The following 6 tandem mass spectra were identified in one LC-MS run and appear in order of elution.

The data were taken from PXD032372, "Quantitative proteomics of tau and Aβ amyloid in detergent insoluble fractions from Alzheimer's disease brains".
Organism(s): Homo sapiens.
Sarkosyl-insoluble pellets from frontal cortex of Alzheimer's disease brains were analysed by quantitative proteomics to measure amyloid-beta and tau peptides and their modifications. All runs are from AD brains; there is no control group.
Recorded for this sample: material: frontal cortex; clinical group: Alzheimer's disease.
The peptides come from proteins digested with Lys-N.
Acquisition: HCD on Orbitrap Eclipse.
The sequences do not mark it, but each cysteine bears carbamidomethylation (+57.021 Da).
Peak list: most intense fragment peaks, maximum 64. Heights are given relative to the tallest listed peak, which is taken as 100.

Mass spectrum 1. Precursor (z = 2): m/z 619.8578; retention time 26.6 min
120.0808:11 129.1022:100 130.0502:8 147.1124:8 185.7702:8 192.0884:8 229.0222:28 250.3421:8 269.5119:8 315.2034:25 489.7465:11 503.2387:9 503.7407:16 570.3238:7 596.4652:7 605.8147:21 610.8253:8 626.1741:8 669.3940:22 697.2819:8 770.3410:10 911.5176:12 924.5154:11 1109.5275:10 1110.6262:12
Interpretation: KAQLEPVASPAK [90%]
Peak annotations: y1+ = 147.1124 | y3+ = 315.2034 | y7+ = 669.3940 | y9+ = 911.5176 | y11+ = 1110.6262 | b5+ = 570.3238 | b9+ = 924.5154 | y1-H2O+ = 129.1022

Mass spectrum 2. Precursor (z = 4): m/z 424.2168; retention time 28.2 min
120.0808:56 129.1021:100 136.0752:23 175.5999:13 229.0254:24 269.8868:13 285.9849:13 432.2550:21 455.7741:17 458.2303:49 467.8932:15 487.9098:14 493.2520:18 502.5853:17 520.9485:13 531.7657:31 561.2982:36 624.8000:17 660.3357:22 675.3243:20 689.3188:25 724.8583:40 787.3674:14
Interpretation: KEAETRAEFAERSVA [90%]
Peak annotations: y4+ = 432.2550 | y5+ = 561.2982 | b4+ = 458.2303 | b9++ = 531.7657 | b13+++ = 502.5853 | Imm-F = 120.0808

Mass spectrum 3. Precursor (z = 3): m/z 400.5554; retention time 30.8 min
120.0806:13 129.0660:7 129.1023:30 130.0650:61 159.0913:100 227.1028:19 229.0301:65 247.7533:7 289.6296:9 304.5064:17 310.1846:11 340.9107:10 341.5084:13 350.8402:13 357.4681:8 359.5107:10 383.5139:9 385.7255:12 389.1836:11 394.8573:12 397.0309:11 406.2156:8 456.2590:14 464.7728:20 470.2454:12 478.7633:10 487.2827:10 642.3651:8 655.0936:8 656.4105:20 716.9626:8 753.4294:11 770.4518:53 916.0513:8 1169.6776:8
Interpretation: KKLTGGANWQP [90%]
Peak annotations: b2++ = 129.1023 | b7+ = 656.4105 | b8+ = 770.4518 | b8++ = 385.7255 | b9++ = 478.7633 | y2-NH3+ = 227.1028 | b8-NH3+ = 753.4294 | Imm-W = 159.0913

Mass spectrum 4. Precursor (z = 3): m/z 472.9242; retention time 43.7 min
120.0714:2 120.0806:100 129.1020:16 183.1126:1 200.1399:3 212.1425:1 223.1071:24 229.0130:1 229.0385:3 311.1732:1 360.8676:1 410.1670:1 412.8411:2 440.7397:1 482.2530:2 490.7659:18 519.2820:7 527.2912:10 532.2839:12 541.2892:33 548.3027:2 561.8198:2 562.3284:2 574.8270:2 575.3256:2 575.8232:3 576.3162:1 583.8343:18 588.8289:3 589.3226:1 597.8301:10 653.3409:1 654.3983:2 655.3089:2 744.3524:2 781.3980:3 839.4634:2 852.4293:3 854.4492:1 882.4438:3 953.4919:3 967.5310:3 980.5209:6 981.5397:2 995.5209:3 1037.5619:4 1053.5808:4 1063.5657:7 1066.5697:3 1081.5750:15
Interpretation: KAQVARPGGDTIFG [90%]
Peak annotations: y2+ = 223.1071 | b2+ = 200.1399 | b6+ = 654.3983 | b10+ = 980.5209 | b10++ = 490.7659 | b11+ = 1081.5750 | b11++ = 541.2892 | b12++ = 597.8301 | b2-NH3+ = 183.1126 | b3-NH3+ = 311.1732 | b10-NH3++ = 482.2530 | b11-H2O+ = 1063.5657 | b11-H2O++ = 532.2839 | b12-H2O++ = 588.8289 | b12-NH3++ = 589.3226 | a11+ = 1053.5808 | Imm-F = 120.0806

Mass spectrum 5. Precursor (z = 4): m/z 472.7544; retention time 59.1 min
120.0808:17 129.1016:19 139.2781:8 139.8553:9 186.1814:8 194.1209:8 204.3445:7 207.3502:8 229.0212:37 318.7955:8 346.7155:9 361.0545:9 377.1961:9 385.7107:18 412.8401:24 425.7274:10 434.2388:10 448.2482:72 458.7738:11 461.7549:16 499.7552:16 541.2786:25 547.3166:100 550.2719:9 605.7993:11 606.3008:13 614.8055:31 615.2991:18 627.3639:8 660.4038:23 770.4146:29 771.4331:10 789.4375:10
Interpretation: KERLDQPMTEIVSRVS [90%]
Peak annotations: y4+ = 448.2482 | y5+ = 547.3166 | y6+ = 660.4038 | y7+ = 789.4375 | b6+ = 770.4146 | b6++ = 385.7107 | b7++ = 434.2388 | b8++ = 499.7552 | b9++ = 550.2719 | b10++ = 614.8055 | y7-H2O+ = 771.4331 | b6-NH3++ = 377.1961 | b7-NH3++ = 425.7274 | b9-H2O++ = 541.2786 | b10-H2O++ = 605.7993 | b10-NH3++ = 606.3008

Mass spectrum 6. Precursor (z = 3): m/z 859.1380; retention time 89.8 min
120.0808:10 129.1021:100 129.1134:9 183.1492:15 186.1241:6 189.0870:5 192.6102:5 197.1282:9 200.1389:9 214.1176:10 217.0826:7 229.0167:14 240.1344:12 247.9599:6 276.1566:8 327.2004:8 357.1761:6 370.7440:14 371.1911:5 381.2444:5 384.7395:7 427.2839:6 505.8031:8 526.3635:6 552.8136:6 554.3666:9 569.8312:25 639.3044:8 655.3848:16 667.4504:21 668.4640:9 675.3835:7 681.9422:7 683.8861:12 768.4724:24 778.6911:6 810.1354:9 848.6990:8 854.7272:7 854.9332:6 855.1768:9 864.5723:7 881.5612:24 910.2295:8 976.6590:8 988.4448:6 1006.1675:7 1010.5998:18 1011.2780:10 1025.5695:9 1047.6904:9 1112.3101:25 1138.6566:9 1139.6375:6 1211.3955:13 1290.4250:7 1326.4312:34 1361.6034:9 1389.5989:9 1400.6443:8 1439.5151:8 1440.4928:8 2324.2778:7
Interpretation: KVVNIIPVIAKADTMTLEEKSEF [90%]
Peak annotations: y5+ = 639.3044 | y12+ = 1400.6443 | b5+ = 554.3666 | b6+ = 667.4504 | b9+ = 976.6590 | b10+ = 1047.6904 | Imm-F = 120.0808